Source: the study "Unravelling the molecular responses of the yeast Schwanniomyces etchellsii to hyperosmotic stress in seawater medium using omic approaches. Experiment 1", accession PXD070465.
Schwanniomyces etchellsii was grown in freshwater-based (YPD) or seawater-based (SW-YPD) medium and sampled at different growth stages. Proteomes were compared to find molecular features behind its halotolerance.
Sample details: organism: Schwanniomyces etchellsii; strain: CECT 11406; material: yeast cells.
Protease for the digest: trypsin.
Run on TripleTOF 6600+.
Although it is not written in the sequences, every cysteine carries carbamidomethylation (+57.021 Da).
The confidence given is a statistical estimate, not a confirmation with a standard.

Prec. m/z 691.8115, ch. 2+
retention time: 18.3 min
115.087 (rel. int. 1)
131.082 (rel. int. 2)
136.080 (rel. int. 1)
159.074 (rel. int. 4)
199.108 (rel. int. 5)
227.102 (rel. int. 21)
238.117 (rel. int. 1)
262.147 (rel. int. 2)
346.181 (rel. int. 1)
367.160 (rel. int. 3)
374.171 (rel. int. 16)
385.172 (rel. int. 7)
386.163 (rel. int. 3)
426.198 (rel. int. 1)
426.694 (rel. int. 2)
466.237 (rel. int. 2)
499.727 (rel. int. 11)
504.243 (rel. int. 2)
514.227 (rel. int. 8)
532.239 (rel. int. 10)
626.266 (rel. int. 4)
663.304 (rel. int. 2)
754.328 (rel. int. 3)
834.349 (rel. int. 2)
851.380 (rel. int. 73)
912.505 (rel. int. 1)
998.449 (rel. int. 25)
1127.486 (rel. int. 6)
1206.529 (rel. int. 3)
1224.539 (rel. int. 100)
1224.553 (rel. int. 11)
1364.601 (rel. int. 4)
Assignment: GTPEFPQCGFSR - high
Mods: only the fixed ones
Matched intensity: 66%
Bond coverage: 9 of 11
Observed mass: 1381.608 Da
Peak identities: 131.08 = a2, 159.07 = b2, 199.11 = internal-TP, 227.10 = internal-PE, 238.12 = b3-H2O, 262.15 = y2, 367.16 = b4-H2O, 374.17 = internal-PEF, 385.17 = b4, 426.20 = y7++, 466.24 = y4, 499.73 = y8++, 504.24 = a5, 514.23 = b5-H2O, 532.24 = b5, 626.27 = y5, 663.30 = y11++, 754.33 = y6, 834.35 = y7-NH3, 851.38 = y7, 998.45 = y8, 1127.49 = y9, 1206.53 = y10-H2O, 1224.55 = y10